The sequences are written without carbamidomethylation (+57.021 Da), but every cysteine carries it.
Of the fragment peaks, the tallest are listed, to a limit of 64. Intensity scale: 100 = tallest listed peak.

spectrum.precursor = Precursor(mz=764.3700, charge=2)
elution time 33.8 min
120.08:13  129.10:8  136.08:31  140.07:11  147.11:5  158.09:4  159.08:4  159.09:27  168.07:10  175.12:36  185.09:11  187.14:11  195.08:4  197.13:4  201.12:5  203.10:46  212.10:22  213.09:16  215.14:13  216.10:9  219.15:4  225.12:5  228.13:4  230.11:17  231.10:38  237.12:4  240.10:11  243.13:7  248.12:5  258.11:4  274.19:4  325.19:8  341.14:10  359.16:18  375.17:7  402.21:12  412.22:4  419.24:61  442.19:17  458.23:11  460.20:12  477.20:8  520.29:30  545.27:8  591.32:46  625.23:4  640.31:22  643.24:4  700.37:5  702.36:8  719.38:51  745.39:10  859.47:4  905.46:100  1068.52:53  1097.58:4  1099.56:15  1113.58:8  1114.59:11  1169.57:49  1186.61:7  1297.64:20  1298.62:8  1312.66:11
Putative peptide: TEQTYWQATPFR (very likely)
Modifications: none
Theoretical neutral mass: 1526.7154 Da
Explained intensity: 75%
Labelled peaks:
120.08  immonium F
136.08  immonium Y
158.09  y1-NH3
159.09  immonium W
175.12  y1
203.10  a2
212.10  int. QT-H2O
213.09  b2-H2O
230.11  int. QT
231.10  b2
240.10  int. EQ-H2O
258.11  int. EQ
341.14  b3-H2O
359.16  b3
402.21  y3-NH3
419.24  y3
442.19  b4-H2O
460.20  b4
520.29  y4
591.32  y5
640.31  y10-H2O^2+
702.36  y6-NH3
719.38  y6
905.46  y7
1068.52  y8
1169.57  y9
1297.64  y10

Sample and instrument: The sample under study is from Homo sapiens. Sample conditions: material: urine; clinical group: healthy; extract: protein fraction (ultrafiltration retentate, digested); fraction: fraction 3-5; method: LC-MS/MS, Q Exactive. Fragmentation | HCD.